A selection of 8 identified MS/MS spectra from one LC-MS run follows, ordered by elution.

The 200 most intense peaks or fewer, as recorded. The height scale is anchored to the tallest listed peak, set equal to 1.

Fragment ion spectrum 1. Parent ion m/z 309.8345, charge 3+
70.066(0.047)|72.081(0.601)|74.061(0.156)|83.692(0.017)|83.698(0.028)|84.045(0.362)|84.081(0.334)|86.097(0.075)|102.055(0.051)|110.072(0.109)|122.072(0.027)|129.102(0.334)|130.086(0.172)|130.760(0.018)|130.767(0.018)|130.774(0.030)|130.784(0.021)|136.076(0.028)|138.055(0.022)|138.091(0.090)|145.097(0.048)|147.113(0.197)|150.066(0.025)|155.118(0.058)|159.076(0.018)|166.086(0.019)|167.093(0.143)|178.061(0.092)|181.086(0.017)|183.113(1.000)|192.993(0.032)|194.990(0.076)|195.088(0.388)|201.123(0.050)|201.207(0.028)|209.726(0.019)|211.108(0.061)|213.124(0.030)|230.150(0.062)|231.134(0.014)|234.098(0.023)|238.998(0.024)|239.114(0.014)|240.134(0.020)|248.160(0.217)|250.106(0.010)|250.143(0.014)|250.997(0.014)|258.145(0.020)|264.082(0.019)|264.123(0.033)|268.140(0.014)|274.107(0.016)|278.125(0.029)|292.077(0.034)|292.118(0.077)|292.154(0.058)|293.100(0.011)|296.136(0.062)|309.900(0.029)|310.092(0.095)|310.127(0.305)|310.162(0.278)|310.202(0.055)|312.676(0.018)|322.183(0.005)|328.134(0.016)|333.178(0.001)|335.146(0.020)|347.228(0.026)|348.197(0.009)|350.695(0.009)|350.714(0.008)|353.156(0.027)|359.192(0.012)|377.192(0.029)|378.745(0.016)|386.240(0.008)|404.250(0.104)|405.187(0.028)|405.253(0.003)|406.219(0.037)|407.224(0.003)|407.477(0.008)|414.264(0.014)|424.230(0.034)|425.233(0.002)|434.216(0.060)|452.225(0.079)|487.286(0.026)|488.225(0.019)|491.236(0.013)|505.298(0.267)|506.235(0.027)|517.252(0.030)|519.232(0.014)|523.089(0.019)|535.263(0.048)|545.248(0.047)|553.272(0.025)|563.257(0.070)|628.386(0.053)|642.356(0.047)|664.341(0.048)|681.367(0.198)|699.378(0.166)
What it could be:
1. EVGHTGVTK [0.99]
Identified fragments: y1 = 147.113, y1²⁺ = 74.061, y2 = 248.160, y3 = 347.228, y4 = 404.250, y5 = 505.298, y6 = 642.356, y7 = 699.378, y1-H2O = 129.102, y1-NH3 = 130.086, y2-H2O = 230.150, y2-NH3 = 231.134, y4-H2O = 386.240, y5-H2O = 487.286, y6-H2O²⁺ = 312.676, y7-H2O = 681.367, b2-H2O = 211.108, b4-H2O = 405.187, b5-H2O = 506.235, b6-H2O = 563.257, a1 = 102.055, a2 = 201.123, a3 = 258.145, GHT-H2O internal = 278.125, GHT internal = 296.136, GHTG internal = 353.156, TGVT internal = 359.192, V immonium = 72.081, E-H2O immonium = 84.045, K-NH3 immonium = 84.081, H immonium = 110.072, y4 iso1 = 405.253

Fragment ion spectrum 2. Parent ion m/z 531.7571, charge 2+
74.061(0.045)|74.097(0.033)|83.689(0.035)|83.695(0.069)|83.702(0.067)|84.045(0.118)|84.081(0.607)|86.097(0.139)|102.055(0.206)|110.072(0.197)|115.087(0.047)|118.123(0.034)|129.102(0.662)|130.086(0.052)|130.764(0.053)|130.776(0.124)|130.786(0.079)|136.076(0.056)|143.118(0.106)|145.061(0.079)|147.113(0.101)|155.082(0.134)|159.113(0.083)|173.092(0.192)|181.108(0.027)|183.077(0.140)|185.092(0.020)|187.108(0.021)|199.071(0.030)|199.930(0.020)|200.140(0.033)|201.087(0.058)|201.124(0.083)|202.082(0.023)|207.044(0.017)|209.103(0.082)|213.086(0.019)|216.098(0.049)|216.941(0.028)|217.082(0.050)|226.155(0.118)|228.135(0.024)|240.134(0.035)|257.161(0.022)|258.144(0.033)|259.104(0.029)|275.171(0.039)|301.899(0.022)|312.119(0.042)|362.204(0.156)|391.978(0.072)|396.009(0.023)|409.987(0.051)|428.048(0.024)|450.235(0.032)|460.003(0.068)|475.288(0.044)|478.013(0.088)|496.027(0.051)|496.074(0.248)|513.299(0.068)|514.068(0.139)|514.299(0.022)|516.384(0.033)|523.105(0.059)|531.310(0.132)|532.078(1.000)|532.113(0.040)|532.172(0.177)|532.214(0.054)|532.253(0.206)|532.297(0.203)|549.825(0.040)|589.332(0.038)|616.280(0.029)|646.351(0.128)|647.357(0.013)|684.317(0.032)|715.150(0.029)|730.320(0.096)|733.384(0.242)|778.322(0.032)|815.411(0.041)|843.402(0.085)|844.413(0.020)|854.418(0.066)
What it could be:
1. EAESGNISQK [0.99]
Identified fragments: y1 = 147.113, y2 = 275.171, y3 = 362.204, y4 = 475.288, y5 = 589.332, y6 = 646.351, y7 = 733.384, b2 = 201.087, y1-H2O = 129.102, y1-NH3 = 130.086, y2-H2O = 257.161, y2-NH3 = 258.144, b2-H2O = 183.077, b3-H2O = 312.119, a1 = 102.055, a2 = 173.092, SGN internal = 259.104, E-H2O immonium = 84.045, K-NH3 immonium = 84.081, L/I immonium = 86.097, y6 iso1 = 647.357

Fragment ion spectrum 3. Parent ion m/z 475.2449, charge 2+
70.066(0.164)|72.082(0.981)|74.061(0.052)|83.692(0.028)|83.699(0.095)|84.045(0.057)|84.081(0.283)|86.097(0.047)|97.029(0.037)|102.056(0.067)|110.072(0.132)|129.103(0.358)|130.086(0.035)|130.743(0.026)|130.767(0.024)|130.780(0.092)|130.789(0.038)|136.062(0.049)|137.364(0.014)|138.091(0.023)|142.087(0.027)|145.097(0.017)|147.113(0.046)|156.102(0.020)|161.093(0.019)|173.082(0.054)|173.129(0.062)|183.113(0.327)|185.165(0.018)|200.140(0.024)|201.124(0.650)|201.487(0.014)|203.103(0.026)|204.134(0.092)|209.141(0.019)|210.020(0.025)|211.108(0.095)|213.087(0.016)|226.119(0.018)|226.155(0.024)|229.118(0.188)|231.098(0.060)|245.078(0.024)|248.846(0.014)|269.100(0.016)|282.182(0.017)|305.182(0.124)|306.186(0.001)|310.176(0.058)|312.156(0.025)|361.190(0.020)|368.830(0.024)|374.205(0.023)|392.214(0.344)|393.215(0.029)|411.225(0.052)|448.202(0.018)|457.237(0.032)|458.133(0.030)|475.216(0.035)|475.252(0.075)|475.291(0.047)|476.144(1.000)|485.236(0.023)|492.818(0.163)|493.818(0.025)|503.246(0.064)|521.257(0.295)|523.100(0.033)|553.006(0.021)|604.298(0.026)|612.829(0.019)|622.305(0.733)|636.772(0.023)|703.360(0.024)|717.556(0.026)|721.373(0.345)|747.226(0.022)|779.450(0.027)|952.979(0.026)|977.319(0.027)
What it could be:
1. EVVTESTGK [0.99]
Identified fragments: y1 = 147.113, y2 = 204.134, y3 = 305.182, y4 = 392.214, y5 = 521.257, y6 = 622.305, y7 = 721.373, y7²⁺ = 361.190, b2 = 229.118, y1-H2O = 129.103, y1-NH3 = 130.086, y4-H2O = 374.205, y5-H2O = 503.246, y6-H2O = 604.298, y7-H2O = 703.360, b2-H2O = 211.108, b3-H2O = 310.176, b4-H2O = 411.225, a1 = 102.056, a2 = 201.124, TE-CO internal = 203.103, TE-H2O internal = 213.087, TE internal = 231.098, V immonium = 72.082, T immonium = 74.061, E-H2O immonium = 84.045, K-NH3 immonium = 84.081, y3 iso1 = 306.186, y4 iso1 = 393.215

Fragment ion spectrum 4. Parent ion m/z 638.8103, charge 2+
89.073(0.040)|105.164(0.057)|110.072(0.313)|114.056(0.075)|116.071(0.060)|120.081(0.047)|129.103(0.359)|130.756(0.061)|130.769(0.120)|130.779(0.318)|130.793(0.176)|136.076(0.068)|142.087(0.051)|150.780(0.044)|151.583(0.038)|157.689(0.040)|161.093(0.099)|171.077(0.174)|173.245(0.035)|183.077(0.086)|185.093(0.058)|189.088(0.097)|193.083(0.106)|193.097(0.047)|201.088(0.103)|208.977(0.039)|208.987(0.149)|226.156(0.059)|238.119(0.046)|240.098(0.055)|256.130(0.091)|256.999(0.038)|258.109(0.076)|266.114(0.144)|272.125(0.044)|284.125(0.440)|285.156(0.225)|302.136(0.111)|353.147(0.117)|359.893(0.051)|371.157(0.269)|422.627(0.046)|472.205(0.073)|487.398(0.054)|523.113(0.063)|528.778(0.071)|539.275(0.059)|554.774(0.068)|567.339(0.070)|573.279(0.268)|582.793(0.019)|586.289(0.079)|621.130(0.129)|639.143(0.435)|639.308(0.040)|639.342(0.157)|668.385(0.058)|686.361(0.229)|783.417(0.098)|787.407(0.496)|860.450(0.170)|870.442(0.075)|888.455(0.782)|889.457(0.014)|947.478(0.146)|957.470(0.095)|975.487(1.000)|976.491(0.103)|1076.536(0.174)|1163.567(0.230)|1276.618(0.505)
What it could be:
1. [Acetyl]-ASTSTTIRSHSS [0.99]
Identified fragments: y2 = 193.083, y5 = 573.279, y6 = 686.361, y7 = 787.407, y8 = 888.455, y9 = 975.487, y10 = 1076.536, y11 = 1163.567, b1 = 114.056, b2 = 201.088, b3 = 302.136, b8 = 860.450, b9 = 947.478, b11²⁺ = 586.289, y8-H2O = 870.442, y9-H2O = 957.470, b2-H2O = 183.077, b3-H2O = 284.125, b4-H2O = 371.157, b5-H2O = 472.205, prec = 1276.618, ST-CO internal = 161.093, ST-H2O internal = 171.077, ST internal = 189.088, H immonium = 110.072, y8 iso1 = 889.457, y9 iso1 = 976.491

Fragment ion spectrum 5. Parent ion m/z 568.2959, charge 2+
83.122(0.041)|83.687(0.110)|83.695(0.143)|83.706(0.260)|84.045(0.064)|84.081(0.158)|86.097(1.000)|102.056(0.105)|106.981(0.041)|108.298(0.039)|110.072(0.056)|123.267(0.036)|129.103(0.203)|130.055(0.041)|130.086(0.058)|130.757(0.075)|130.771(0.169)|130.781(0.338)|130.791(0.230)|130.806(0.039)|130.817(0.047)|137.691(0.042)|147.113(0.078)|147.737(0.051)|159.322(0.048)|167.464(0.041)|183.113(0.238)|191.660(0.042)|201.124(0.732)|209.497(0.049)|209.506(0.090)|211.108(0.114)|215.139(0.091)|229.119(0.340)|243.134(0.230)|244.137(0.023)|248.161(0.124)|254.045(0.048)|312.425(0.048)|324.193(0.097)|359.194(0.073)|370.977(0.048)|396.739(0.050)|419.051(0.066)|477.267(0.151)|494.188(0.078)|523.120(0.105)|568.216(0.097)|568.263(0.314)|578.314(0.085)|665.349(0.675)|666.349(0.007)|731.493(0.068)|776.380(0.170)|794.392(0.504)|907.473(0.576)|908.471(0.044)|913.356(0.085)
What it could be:
1. EVLESTTQTK [0.99]
Identified fragments: y1 = 147.113, y2 = 248.161, y4 = 477.267, y5 = 578.314, y6 = 665.349, y7 = 794.392, y8 = 907.473, b2 = 229.119, y1-H2O = 129.103, y1-NH3 = 130.086, y3-NH3 = 359.194, y7-H2O = 776.380, b2-H2O = 211.108, b3-H2O = 324.193, a1 = 102.056, a2 = 201.124, LE-CO internal = 215.139, LE internal = 243.134, E-H2O immonium = 84.045, K-NH3 immonium = 84.081, L/I immonium = 86.097, LE internal iso1 = 244.137, y6 iso1 = 666.349, y8 iso1 = 908.471

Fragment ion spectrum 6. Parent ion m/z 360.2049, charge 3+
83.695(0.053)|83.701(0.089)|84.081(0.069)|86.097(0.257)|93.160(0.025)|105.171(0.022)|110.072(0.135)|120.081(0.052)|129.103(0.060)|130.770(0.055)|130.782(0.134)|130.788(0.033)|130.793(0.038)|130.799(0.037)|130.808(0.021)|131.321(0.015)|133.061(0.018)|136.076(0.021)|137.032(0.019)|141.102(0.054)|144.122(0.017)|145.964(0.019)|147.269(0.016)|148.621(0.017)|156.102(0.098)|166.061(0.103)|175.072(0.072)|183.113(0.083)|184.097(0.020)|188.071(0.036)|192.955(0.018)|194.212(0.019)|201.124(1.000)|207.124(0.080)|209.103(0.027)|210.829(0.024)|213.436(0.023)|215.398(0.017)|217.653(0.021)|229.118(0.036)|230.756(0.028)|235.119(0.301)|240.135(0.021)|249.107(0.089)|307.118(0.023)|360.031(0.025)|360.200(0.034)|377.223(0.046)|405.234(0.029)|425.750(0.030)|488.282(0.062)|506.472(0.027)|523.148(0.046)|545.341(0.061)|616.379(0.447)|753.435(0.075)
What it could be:
1. DIPHALREK [0.95]
Identified fragments: y4 = 545.341, y5 = 616.379, y6 = 753.435, y6²⁺ = 377.223, y7²⁺ = 425.750, b2 = 229.118, y1-H2O = 129.103, a2 = 201.124, PH-CO internal = 207.124, HA internal = 209.103, PH internal = 235.119, K-NH3 immonium = 84.081, L/I immonium = 86.097, H immonium = 110.072

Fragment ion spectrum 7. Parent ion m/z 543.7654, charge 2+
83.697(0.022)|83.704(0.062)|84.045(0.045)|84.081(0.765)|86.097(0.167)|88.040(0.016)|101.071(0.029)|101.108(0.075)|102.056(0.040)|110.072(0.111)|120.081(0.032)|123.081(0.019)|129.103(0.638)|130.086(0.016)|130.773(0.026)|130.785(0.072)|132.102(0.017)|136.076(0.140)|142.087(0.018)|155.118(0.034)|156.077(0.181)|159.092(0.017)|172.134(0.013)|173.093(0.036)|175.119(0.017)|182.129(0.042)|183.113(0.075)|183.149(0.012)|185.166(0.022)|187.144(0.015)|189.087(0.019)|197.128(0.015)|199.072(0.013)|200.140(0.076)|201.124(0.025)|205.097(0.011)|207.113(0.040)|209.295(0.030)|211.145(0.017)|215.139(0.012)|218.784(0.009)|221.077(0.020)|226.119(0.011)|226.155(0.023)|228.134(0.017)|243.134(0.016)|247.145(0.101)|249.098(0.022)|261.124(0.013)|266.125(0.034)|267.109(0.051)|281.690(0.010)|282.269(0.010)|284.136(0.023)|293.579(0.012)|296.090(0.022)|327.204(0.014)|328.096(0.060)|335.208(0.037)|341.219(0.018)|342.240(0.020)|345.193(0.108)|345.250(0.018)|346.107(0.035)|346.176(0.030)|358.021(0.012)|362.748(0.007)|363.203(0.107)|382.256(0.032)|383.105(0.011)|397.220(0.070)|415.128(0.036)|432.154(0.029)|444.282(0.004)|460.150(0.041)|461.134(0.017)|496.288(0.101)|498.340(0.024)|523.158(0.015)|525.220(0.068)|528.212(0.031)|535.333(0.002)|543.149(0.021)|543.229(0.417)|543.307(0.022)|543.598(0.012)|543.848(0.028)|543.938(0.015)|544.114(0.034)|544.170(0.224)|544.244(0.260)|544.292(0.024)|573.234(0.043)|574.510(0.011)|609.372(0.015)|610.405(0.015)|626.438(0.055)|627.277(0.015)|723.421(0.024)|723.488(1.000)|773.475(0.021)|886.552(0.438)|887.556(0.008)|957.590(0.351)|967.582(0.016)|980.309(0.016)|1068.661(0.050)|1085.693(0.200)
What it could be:
1. ESM[Oxidation]NIVLQH [0.90]
Identified fragments: y1 = 156.077, y2 = 284.136, y3 = 397.220, y4 = 496.288, y5 = 609.372, y6 = 723.421, y2-H2O = 266.125, y2-NH3 = 267.109, b2-H2O = 199.072, b3-H2O = 346.107, b4-H2O = 460.150, b4-NH3 = 461.134, b5-H2O = 573.234, a1 = 102.056, a2 = 189.087, E-H2O immonium = 84.045, L/I immonium = 86.097, Q immonium = 101.071, H immonium = 110.072

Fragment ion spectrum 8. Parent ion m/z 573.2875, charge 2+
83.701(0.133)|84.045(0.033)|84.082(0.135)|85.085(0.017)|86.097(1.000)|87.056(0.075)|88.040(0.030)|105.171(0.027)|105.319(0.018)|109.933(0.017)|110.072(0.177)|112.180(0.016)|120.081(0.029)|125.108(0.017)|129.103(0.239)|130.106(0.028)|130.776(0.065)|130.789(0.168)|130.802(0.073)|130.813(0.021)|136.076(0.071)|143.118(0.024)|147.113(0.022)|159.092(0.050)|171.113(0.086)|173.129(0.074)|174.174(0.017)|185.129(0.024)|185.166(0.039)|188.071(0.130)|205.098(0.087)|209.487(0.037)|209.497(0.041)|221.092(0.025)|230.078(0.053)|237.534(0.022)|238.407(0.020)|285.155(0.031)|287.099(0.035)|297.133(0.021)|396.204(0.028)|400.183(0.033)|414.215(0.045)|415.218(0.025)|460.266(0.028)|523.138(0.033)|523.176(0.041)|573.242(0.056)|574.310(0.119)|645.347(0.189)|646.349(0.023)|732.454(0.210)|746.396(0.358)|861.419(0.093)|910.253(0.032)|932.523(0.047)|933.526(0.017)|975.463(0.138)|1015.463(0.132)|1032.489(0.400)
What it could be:
1. IGNDTANRVW [0.99]
Identified fragments: y1 = 205.098, y3 = 460.266, y5 = 645.347, y6 = 746.396, y7 = 861.419, y8 = 975.463, y9 = 1032.489, b2 = 171.113, b3 = 285.155, b4 = 400.183, y9-NH3 = 1015.463, a2 = 143.118, ND internal = 230.078, GND internal = 287.099, L/I immonium = 86.097, N immonium = 87.056, D immonium = 88.040, W immonium = 159.092, y5 iso1 = 646.349

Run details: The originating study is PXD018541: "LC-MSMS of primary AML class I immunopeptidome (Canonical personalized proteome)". This one is from Homo sapiens. The sample: material: leukemic blasts; clinical group: acute myeloid leukemia; extract: MHC class I peptides. Peptides analyzed as is, no protease digest. The data come from Q Exactive HF.